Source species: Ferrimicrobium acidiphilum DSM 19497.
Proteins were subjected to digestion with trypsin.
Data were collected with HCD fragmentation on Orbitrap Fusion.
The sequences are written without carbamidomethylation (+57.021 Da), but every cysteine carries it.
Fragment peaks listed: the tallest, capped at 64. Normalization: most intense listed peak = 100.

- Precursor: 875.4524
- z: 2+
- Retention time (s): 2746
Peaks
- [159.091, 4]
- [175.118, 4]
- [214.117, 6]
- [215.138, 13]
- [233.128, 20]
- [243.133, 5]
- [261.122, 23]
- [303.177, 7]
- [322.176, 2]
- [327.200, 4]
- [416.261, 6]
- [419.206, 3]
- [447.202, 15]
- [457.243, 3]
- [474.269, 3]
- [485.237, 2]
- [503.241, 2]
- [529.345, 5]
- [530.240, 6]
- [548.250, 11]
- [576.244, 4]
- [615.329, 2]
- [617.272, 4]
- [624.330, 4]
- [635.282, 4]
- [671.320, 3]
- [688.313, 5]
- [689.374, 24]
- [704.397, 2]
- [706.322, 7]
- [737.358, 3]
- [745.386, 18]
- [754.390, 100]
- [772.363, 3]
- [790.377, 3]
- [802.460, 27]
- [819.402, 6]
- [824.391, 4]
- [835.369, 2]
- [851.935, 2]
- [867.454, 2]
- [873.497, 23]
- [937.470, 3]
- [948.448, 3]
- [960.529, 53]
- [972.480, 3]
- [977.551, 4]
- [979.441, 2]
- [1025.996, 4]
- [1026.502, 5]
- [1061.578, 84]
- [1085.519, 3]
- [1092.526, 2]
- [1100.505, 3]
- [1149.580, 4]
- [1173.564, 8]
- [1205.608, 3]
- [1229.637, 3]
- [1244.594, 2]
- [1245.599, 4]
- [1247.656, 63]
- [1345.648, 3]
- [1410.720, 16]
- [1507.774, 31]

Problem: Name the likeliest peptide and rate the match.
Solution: EIPYWTSAICLLQR
Reliability: 0.99
Could also be: none found

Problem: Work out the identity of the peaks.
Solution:
754.390  y12 2+
1061.578  y9
1247.656  y10
960.529  y8
1507.774  y12
802.460  y6
689.374  y5
261.122  int(PY)
873.497  y7
233.128  int(PY-CO)
745.386  y12-H2O 2+
1410.720  y11
447.202  int(PYW)
215.138  a2
548.250  int(PYWT)
706.322  int(PYWTSA)
303.177  y2
416.261  y3
529.345  y4
243.133  b2
624.330  y10 2+
635.282  int(PYWTS)
175.118  y1
159.091  W immonium
671.320  b5-H2O
1229.637  y10-H2O
772.363  b6-H2O
790.377  b6
948.448  b8
322.176  b3-H2O
485.237  b4-H2O
615.329  y10-H2O 2+
Probable second peptide in the scan: LPANNYDLAFGSLPTLISPSSYQR, charge 3, m/z 875.45; its peaks: y6 737.358, y7 824.391, y8 937.470, b9 972.480